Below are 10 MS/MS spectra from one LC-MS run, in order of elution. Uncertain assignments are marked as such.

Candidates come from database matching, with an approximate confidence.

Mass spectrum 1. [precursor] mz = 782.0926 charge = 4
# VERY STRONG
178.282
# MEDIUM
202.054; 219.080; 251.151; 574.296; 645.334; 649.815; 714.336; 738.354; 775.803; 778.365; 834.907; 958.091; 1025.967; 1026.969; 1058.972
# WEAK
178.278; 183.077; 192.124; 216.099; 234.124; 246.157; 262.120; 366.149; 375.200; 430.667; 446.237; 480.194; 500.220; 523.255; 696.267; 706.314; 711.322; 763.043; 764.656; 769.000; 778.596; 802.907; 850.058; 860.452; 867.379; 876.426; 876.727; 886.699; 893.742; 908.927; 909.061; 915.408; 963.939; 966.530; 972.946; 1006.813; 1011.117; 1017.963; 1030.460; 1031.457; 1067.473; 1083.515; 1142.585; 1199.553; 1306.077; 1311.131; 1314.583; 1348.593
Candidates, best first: {"AMFNTDMTIGDEMLQEVLSHHSDTQM[Oxidation]K": 0.90}
Molecular formula: C129H205N35O47S4 | Calculated mass: 3124.3610 Da | Precursor error: -6.3 ppm | Matched intensity: 13% | Observed mass: 3124.341 Da
Ions assigned:
| m/z | ion |
|---|---|
| 523.255 | y4 |
| 500.220 | y8++ |
| 1199.553 | y10 |
| 649.815 | y11++ |
| 714.336 | y12++ |
| 778.365 | y13++ |
| 834.907 | y14++ |
| 802.907 | y14-CH4SO++ |

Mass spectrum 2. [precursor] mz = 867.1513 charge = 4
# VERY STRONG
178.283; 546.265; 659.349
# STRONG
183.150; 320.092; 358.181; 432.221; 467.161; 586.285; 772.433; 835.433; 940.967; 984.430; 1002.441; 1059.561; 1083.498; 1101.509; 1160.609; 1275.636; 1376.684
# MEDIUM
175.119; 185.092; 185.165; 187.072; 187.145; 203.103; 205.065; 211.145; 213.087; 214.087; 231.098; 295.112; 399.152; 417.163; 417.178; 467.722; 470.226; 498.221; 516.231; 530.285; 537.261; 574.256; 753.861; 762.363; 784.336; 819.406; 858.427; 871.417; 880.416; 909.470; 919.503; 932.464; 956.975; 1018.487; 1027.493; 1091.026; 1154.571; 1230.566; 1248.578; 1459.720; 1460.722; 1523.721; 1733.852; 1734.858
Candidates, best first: {"ETGEVKDQDVFM[Oxidation]GDFPIM[Oxidation]TDTGTFIINGAER": 0.90}
Molecular formula: C149H229N37O54S2 | Calculated mass: 3464.5752 Da | Precursor error: +0.3 ppm | Matched intensity: 74% | Observed mass: 3464.576 Da
Ions assigned:
| m/z | ion |
|---|---|
| 175.119 | y1 |
| 432.221 | y4 |
| 546.265 | y5 |
| 659.349 | y6 |
| 772.433 | y7 |
| 919.503 | y8 |
| 231.098 | b2 |
| 417.163 | b4 |
| 516.231 | b5 |
| 1002.441 | b9 |
| 1101.509 | b10 |
| 1248.578 | b11 |
| 784.336 | b14++ |
| 1059.561 | y10-H2O |
| 530.285 | y10-H2O++ |
| 1160.609 | y11-H2O |
| 1275.636 | y12-H2O |
| 1376.684 | y13-H2O |
| 1523.721 | y14-H2O |
| 762.363 | y14-H2O++ |
| 819.406 | y15-NH3++ |
| 1733.852 | y16-H2O |
| 940.967 | y17-H2O++ |
| 1027.493 | y19-NH3++ |
| 213.087 | b2-H2O |
| 399.152 | b4-H2O |
| 498.221 | b5-H2O |
| 984.430 | b9-H2O |
| 1083.498 | b10-H2O |
| 1230.566 | b11-H2O |
| 203.103 | a2 |
| 183.150 | int. PI-CO |
| 187.072 | int. GE |
| 205.065 | int. M[Oxidation]G |
| 211.145 | int. PI |
| 295.112 | int. FM[Oxidation] |
| 320.092 | int. M[Oxidation]GD |
| 358.181 | int. PIM[Oxidation] |
| 417.178 | int. GDFP |
| 467.161 | int. FM[Oxidation]GD |
| 574.256 | int. PIM[Oxidation]TD |
| 1734.858 | y16-H2O 13C |

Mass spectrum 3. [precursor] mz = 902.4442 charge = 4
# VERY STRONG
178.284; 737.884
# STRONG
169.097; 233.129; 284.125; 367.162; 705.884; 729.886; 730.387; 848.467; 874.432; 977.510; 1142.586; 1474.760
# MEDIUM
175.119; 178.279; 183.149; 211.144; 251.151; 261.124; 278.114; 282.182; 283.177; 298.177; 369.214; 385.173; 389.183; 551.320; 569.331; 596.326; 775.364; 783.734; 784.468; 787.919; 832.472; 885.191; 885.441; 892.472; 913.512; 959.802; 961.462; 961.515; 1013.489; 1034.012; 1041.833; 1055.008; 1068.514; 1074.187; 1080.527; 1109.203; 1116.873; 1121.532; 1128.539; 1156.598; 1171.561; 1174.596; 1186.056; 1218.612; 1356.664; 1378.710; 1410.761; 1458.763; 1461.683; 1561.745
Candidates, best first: {"APISSLYYNYSPGKAEYEVPGETIEGEM[Oxidation]VLKR": 0.90}
Molecular formula: C162H248N38O53S | Calculated mass: 3605.7600 Da | Precursor error: -3.4 ppm | Matched intensity: 40% | Observed mass: 3605.748 Da
Ions assigned:
| m/z | ion |
|---|---|
| 175.119 | y1 |
| 848.467 | y7 |
| 977.510 | y8 |
| 596.326 | y10++ |
| 1474.760 | y13 |
| 737.884 | y13++ |
| 1174.596 | y21++ |
| 1013.489 | y26+++ |
| 1109.203 | y29+++ |
| 169.097 | b2 |
| 282.182 | b3 |
| 369.214 | b4 |
| 569.331 | b6 |
| 784.468 | y7-CH4SO |
| 913.512 | y8-CH4SO |
| 1410.761 | y13-CH4SO |
| 705.884 | y13-CH4SO++ |
| 551.320 | b6-H2O |
| 283.177 | int. PGK |
| 284.125 | int. PGE |
| 298.177 | int. PIS |
| 385.173 | int. PGET |

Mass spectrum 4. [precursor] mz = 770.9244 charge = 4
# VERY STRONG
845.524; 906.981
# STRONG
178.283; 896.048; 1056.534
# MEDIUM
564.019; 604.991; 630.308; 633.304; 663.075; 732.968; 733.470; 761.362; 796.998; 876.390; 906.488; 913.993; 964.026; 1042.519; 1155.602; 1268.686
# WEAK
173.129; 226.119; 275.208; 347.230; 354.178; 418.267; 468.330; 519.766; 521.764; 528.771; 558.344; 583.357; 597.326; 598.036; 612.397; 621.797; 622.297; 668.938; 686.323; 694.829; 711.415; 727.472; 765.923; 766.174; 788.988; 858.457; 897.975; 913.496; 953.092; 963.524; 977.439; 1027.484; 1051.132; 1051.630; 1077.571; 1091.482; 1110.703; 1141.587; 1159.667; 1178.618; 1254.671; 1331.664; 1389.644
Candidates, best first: {"ERMSIQDTESITPQQLINIRPVIASIK": 0.90}
Molecular formula: C133H230N38O43S | Calculated mass: 3079.6700 Da | Precursor error: -0.5 ppm | Matched intensity: 34% | Observed mass: 3079.668 Da
Ions assigned:
| m/z | ion |
|---|---|
| 347.230 | y3 |
| 418.267 | y4 |
| 727.472 | y7 |
| 1110.703 | y10 |
| 612.397 | y11++ |
| 668.938 | y12++ |
| 732.968 | y13++ |
| 796.998 | y14++ |
| 845.524 | y15++ |
| 564.019 | y15+++ |
| 896.048 | y16++ |
| 1051.630 | y19-H2O++ |
| 1159.667 | y21-H2O++ |
| 354.178 | int. PQQ |
| 733.470 | y13++ 13C |

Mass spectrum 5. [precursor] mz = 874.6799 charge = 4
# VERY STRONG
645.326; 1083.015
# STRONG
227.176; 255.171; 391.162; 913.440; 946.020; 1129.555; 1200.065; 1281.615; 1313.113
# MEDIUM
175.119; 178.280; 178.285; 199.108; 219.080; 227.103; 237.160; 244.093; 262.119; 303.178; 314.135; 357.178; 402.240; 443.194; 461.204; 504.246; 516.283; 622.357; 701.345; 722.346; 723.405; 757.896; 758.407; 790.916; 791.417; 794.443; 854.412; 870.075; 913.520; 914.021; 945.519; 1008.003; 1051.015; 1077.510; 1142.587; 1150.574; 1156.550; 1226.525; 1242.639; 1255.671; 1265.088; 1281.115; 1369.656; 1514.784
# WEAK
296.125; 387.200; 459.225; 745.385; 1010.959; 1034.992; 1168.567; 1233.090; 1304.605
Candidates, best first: no peptide assigned
Observed mass: 3494.690 Da

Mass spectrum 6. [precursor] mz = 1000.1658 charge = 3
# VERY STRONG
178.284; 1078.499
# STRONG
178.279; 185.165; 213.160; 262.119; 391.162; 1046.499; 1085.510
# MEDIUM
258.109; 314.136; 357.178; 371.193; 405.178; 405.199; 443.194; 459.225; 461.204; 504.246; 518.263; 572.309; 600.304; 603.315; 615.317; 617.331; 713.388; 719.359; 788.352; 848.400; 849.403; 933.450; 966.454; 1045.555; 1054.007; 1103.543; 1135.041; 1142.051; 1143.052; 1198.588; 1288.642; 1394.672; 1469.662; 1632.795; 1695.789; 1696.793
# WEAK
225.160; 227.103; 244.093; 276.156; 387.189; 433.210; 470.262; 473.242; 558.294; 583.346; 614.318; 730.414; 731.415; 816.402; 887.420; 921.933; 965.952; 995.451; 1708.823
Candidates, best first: {"LIFNEILPESFPYM[Oxidation]NEPTKSNIEEK": 0.90}
Molecular formula: C136H208N30O44S | Calculated mass: 2997.4681 Da | Precursor error: +2.5 ppm | Matched intensity: 39% | Observed mass: 2997.476 Da
Ions assigned:
| m/z | ion |
|---|---|
| 276.156 | y2 |
| 405.199 | y3 |
| 719.359 | y6 |
| 1045.555 | y9 |
| 1288.642 | y11 |
| 1695.789 | y14 |
| 848.400 | y14++ |
| 921.933 | y15++ |
| 1078.499 | y18++ |
| 1135.041 | y19++ |
| 617.331 | b5 |
| 730.414 | b6 |
| 387.189 | y3-H2O |
| 614.318 | y5-H2O |
| 816.402 | y14-CH4SO++ |
| 1046.499 | y18-CH4SO++ |
| 600.304 | b5-NH3 |
| 713.388 | b6-NH3 |
| 314.136 | int. PES |
| 357.178 | int. NEI |
| 391.162 | int. FNE |
| 461.204 | int. PESF |
| 470.262 | int. NEIL |
| 504.246 | int. IFNE |
| 1696.793 | y14 13C |

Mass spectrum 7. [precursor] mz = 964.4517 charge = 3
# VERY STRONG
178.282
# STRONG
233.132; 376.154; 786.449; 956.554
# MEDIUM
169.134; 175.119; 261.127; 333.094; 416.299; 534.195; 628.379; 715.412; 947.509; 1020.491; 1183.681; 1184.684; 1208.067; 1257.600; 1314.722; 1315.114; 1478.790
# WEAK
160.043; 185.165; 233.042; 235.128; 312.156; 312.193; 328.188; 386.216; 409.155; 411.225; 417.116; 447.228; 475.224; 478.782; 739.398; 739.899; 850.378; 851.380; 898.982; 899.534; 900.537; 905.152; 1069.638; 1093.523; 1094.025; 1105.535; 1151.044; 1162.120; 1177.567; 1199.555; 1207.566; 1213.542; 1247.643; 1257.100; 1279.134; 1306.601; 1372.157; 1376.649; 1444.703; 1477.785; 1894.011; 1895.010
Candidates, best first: no confident match
Observed mass: 2890.333 Da

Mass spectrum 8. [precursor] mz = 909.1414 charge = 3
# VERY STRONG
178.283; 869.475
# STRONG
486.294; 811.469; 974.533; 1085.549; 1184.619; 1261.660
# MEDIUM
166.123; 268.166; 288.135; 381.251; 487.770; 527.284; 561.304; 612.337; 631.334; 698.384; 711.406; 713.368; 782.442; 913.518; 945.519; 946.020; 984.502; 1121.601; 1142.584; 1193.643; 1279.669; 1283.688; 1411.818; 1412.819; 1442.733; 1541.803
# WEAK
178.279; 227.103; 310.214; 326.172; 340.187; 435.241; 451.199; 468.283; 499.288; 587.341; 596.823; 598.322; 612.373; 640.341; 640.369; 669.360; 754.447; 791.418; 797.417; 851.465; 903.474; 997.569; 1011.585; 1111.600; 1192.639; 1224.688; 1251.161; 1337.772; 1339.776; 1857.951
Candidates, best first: no peptide assigned
Observed mass: 2724.402 Da

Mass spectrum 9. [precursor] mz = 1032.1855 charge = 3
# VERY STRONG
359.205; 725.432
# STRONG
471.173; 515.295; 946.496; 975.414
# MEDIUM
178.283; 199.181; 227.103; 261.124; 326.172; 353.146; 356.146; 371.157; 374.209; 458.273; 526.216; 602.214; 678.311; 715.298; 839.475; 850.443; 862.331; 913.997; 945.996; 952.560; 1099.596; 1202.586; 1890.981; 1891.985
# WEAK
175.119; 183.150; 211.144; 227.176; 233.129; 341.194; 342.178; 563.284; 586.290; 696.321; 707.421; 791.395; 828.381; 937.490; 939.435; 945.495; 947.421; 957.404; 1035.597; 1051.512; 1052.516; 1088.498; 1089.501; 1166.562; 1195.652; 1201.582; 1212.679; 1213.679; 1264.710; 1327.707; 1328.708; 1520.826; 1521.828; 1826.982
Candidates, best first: {"LVPEEDMPYLPDGTPIDIM[Oxidation]LNPLGVPSR": 0.90}
Molecular formula: C138H220N32O44S2 | Calculated mass: 3093.5403 Da | Precursor error: -1.8 ppm | Matched intensity: 68% | Observed mass: 3093.535 Da
Ions assigned:
| m/z | ion |
|---|---|
| 175.119 | y1 |
| 359.205 | y3 |
| 458.273 | y4 |
| 515.295 | y5 |
| 725.432 | y7 |
| 839.475 | y8 |
| 952.560 | y9 |
| 1099.596 | y10 |
| 1212.679 | y11 |
| 1327.707 | y12 |
| 341.194 | y3-H2O |
| 342.178 | y3-NH3 |
| 707.421 | y7-H2O |
| 1035.597 | y10-CH4SO |
| 1195.652 | y11-NH3 |
| 1520.826 | y14-NH3 |
| 1890.981 | y18-NH3 |
| 945.495 | y18-H2O++ |
| 945.996 | y18-NH3++ |
| 183.150 | int. LP-CO |
| 211.144 | int. LP |
| 227.103 | int. PE |
| 233.129 | int. PY-CO |
| 261.124 | int. PY |
| 326.172 | int. VPE |
| 356.146 | int. PEE |
| 371.157 | int. PDGT |
| 374.209 | int. PYL |
| 471.173 | int. PEED |
| 586.290 | int. PYLPD |
| 602.214 | int. PEEDM |
| 946.496 | y18-NH3++ 13C |
| 1213.679 | y11 13C |
| 1328.708 | y12 13C |
| 1521.828 | y14-NH3 13C |
| 1891.985 | y18-NH3 13C |

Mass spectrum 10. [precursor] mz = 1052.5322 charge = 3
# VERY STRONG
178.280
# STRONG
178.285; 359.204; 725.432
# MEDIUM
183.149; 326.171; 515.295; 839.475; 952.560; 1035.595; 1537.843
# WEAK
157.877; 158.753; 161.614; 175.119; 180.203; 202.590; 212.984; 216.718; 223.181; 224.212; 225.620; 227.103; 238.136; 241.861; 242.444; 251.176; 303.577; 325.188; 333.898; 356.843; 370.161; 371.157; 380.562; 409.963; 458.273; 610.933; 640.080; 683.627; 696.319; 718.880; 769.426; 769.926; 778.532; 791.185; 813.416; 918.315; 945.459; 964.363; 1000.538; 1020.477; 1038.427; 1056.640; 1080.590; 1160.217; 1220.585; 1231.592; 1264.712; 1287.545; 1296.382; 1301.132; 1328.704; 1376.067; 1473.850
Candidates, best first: {"IVPEEDM[Oxidation]SYLPDGRPIDIM[Oxidation]LNPLGVPSR": 0.90}
Molecular formula: C138H223N35O45S2 | Calculated mass: 3154.5679 Da | Precursor error: +2.2 ppm | Matched intensity: 39% | Observed mass: 3154.575 Da
Ions assigned:
| m/z | ion |
|---|---|
| 175.119 | y1 |
| 359.204 | y3 |
| 458.273 | y4 |
| 515.295 | y5 |
| 725.432 | y7 |
| 839.475 | y8 |
| 952.560 | y9 |
| 1537.843 | y14 |
| 769.426 | y14++ |
| 1035.595 | y10-CH4SO |
| 1473.850 | y14-CH4SO |
| 325.188 | int. LNP |
| 326.171 | int. VPE |
| 769.926 | y14++ 13C |

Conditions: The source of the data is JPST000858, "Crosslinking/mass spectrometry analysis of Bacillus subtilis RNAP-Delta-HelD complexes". Crosslinking mass spectrometry was used to probe how binding of the delta subunit and HelD reshapes Bacillus subtilis RNA polymerase. RNAP purified from a helD/rpoE deletion strain was assembled alone, with delta, with HelD, or with both. Each complex was crosslinked with sulfo-SDA and analysed unfractionated and as size-exclusion fractions enriched for crosslinked peptides. Sulfo-SDA photo-crosslinking, SDS-PAGE band excision, in-gel digestion, StageTip desalting; 10% injected directly, 90% SEC-fractionated (Superdex Peptide); C18 nanoLC, Orbitrap Fusion Lumos DDA, HCD, charge 3-7+. The sample: organism: Bacillus subtilis; material: purified RNA polymerase complex; genotype: RNAP from helD and rpoE (delta) deletion strain; treatment: delta and HelD added; extract: SEC-enriched crosslinked peptides; fraction: SEC fraction 5. Proteins were cut into peptides with trypsin. Spectrometer: Orbitrap Fusion Lumos.